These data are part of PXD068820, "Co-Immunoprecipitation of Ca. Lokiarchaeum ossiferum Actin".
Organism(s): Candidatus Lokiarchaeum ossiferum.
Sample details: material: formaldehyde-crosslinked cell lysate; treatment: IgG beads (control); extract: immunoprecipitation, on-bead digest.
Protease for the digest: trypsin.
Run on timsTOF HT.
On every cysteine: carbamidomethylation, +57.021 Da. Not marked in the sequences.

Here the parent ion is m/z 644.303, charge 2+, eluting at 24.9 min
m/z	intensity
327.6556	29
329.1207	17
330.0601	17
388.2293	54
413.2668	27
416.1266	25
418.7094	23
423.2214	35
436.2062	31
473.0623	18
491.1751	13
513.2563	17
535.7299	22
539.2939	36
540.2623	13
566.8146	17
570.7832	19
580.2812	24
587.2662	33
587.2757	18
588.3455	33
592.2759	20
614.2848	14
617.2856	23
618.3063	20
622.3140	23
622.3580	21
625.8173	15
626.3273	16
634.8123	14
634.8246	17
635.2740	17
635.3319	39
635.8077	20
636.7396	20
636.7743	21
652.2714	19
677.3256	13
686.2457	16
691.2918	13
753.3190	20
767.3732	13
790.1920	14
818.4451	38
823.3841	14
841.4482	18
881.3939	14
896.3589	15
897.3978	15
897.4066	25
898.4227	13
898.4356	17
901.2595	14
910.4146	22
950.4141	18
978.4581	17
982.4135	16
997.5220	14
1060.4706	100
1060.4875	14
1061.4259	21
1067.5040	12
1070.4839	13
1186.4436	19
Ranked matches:
  NIYGYHETYK - high, 90%
PTMs: none
Chemical formula: C60H82N14O18
Matched intensity: 12%
Cleavages seen: 5 of 9
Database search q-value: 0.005
Protein's organism: Candidatus Lokiarchaeum
Neutral mass: 1286.591 Da
Residues the ladder does not order: G4-Y5, E7-K10
Fragment ions: y4 at 540.2623, y5 at 677.3256, y7 at 897.4066, y8 at 1060.4706, y9++ at 587.2757